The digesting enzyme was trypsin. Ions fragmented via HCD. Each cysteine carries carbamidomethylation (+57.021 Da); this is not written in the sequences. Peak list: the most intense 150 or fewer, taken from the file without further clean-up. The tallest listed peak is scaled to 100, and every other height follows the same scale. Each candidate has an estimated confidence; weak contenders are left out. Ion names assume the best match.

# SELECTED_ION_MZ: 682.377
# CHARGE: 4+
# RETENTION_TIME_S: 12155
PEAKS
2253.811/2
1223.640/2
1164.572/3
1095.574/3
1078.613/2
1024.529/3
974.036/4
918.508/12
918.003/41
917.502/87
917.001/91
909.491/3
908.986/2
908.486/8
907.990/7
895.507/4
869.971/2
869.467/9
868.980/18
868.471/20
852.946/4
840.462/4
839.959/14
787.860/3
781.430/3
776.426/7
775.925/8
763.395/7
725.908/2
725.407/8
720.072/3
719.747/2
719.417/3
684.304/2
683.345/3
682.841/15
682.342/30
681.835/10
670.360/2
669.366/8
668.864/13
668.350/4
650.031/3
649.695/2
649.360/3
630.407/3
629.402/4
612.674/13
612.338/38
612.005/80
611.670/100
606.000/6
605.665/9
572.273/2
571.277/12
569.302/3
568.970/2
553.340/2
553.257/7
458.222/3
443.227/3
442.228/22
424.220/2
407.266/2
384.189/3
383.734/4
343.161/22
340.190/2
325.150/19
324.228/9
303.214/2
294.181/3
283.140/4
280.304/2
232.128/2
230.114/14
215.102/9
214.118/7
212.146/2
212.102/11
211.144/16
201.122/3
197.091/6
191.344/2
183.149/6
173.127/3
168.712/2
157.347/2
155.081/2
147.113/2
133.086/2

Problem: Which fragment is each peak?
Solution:
y1+ +K	147.113
y2+ +R	303.214
y6+	629.402
y7++ +H	383.734
y8+ +E	895.507
y9+ +E	1024.529
y10+ +A	1095.574
y11+ +Q	1223.640
y12++ +L	668.864
y13++ +L	725.407
y14++ +T	775.925
y16++ +GA	839.959
y17++ +G	868.471
y18++ +P	917.001
y18+++	611.670
y19+++ +L	649.360
y21++ +PL	1078.613
y21+++	719.417
b2+ +[Acetyl]-AT	215.102
b3+ +Q	343.161
b4+ +V	442.228
b5+ +E	571.277
y18-H2O++	907.990
b2-H2O+	197.091
b3-H2O+	325.150
b4-H2O+	424.220
b5-H2O+	553.257
b7-H2O+	763.395
precursor+++	909.491
int PG	155.081
int PL-CO	183.149
int PL	211.144
int PGG	212.102
int TQ	230.114
int PGGA	283.140
int PLL	324.228
int PGGAT	384.189
int TQVE	458.222
int PL isotope	212.146
b4+ isotope	443.227
y18+++ isotope	612.005
y18+++ 2nd isotope	612.338
y18+++ 3rd isotope	612.674
y6+ isotope	630.407
y19+++ isotope	649.695
y19+++ 2nd isotope	650.031
y12++ isotope	669.366
y21+++ isotope	719.747
y13++ isotope	725.908
y14++ isotope	776.426
y16++ isotope	840.462
y17++ isotope	868.980
y18-H2O++ isotope	908.486
y18-H2O++ 2nd isotope	908.986
y18++ isotope	917.502
y18++ 2nd isotope	918.003
y18++ 3rd isotope	918.508

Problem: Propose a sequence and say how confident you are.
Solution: [Acetyl]-ATQVEPLLPGGATLLQAEEHGGLVRK
Posterior probability: 99%

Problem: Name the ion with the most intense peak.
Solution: The peak at m/z 611.670 is the ion y18+++, which here means the last 18 residues (PGGATLLQAEEHGGLVRK), charge 3+.

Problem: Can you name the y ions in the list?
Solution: y1, y2, y6, y7, y8, y9, y10, y11, y12, y13, y14, y16, y17, y18, y19 and y21.

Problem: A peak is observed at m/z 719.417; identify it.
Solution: That's y21+++ at m/z 719.417, in other words the last 21 residues (PLLPGGATLLQAEEHGGLVRK), charge 3+.

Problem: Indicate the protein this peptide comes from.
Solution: La-related protein 1 (LARP1, Q6PKG0), residues 2 to 27.